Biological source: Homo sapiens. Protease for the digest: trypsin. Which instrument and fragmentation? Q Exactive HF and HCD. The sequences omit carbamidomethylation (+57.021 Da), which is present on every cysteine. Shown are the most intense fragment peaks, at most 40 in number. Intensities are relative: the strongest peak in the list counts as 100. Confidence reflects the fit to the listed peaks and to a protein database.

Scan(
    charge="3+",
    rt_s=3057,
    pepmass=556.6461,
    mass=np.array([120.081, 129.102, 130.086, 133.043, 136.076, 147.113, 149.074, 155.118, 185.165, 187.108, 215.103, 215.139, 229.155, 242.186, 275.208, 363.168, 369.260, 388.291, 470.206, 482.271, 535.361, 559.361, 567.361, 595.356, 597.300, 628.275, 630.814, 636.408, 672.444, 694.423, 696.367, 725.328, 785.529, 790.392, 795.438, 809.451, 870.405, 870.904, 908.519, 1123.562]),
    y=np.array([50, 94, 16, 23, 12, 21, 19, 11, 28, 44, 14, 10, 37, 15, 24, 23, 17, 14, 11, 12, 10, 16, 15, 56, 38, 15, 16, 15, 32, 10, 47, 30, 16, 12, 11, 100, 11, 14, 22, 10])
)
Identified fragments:
147.113  y1 +K
470.206  y3 +CY
628.275  y5 +SA
725.328  y6 +P
363.168  y6++
559.361  b5
672.444  b6 +L
785.529  b7 +L
129.102  y1-H2O
130.086  y1-NH3
120.081  F immonium
133.043  C(cam) immonium
136.076  Y immonium
Proposed sequence: KGFLLLLASPSACYK (very high)
Calculated monoisotopic mass: 1666.9116 Da; Mass error: +2.9 ppm; Bonds covered: 7 of 14; From protein: Inactive protein-arginine deiminase type-6 (PADI6, Q6TGC4); Taxon: Homo sapiens; Observed mass: 1666.916 Da
Likely interfering peptide: LVRPEVDVMCTAFHDNEETFLKK [z=5] - y2 275.208, b3 369.260, y3 388.291, y4 535.361, b5 595.356, y5 636.408, b6 694.423, b7 809.451, b8 908.519, y9 1123.562